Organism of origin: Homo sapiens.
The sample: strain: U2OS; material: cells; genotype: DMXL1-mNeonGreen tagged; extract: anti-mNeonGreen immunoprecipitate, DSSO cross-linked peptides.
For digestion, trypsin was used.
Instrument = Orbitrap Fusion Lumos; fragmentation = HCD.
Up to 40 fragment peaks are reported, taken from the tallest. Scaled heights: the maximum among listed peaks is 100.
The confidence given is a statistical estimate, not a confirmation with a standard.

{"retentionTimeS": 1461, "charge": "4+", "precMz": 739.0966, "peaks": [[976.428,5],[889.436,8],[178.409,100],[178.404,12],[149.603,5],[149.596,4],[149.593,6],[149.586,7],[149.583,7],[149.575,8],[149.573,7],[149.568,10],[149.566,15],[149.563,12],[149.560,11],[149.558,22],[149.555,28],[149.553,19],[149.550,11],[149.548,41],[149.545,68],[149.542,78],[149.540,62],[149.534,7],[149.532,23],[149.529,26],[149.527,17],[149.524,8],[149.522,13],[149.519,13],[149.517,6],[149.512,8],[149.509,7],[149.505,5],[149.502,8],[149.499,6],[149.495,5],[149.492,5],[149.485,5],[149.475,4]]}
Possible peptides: {"VWLHNC(cam)HTGNSYPANAELSLEQEQR": 0.60}
Neutral mass: 2952.357 Da
Fragment ions: 889.436 (y7) | 976.428 (b17++)